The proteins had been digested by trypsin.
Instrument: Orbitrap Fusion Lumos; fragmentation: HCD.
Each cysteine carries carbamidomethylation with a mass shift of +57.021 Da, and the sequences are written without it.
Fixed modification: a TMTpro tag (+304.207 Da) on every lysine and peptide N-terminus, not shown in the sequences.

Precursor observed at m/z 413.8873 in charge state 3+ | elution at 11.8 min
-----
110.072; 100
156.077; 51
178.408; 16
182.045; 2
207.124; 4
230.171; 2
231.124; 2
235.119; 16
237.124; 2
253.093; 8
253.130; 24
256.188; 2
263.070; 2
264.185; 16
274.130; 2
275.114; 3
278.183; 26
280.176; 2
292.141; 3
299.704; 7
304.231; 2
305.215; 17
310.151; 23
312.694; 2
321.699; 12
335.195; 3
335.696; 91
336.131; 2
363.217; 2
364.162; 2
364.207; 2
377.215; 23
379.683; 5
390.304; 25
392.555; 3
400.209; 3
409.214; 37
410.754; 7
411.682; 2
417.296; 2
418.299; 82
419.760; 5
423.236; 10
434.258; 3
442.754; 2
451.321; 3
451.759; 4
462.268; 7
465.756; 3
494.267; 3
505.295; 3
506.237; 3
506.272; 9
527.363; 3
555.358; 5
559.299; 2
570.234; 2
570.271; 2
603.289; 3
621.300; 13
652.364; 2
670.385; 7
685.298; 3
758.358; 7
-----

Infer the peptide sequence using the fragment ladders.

From precursor m/z 413.8873 and charge 3+, the neutral mass comes to 1238.640 Da.

Reading from the C-terminal end, the y series starts at water plus a proton (19.018):
y1 156.077: +137.059 = H
y2 253.130: +97.053 = P
y3 310.151: +57.021 = G
y4 423.236: +113.085 = L/I
y5 570.271: +147.035 = M(+15.99)
y6 685.298: +115.027 = D
Going from the last y ion to the whole peptide (MH+): 554.35 = a gap, perhaps H + L/I, after taking off the terminal +304.21

b ladder from the N-terminus, baseline proton = 1.007:
b1 418.299: +417.292 = L/I with the terminal +304.21
b2 555.358: +137.059 = H
b3 670.385: +115.027 = D

The matching sequence is LHDM[+15.9949]LGPH, which has a calculated mass of 1238.640 Da. Caveat: nothing in these steps tells L from I.

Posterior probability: 99%
Marked peaks:
| m/z | ion |
|---|---|
| 110.072 | imm(H) |
| 156.077 | y1 |
| 235.119 | y2-H2O |
| 253.093 | int. HD |
| 253.130 | y2 |
| 263.070 | int. DM[+15.9949] |
| 278.183 | b2^2+ |
| 292.141 | y3-H2O |
| 305.215 | cleaved tag |
| 310.151 | y3 |
| 335.696 | b3^2+ |
| 379.683 | y7-CH4SO^2+ |
| 390.304 | a1 |
| 392.555 | precursor-CH4SO^3+ |
| 400.209 | b4-H2O^2+ |
| 409.214 | b4^2+ |
| 411.682 | y7^2+ |
| 418.299 | b1 |
| 423.236 | y4 |
| 465.756 | b5^2+ |
| 494.267 | b6^2+ |
| 506.272 | y5-CH4SO |
| 527.363 | a2 |
| 555.358 | b2 |
| 570.271 | y5 |
| 621.300 | y6-CH4SO |
| 670.385 | b3 |
| 685.298 | y6 |
| 758.358 | y7-CH4SO |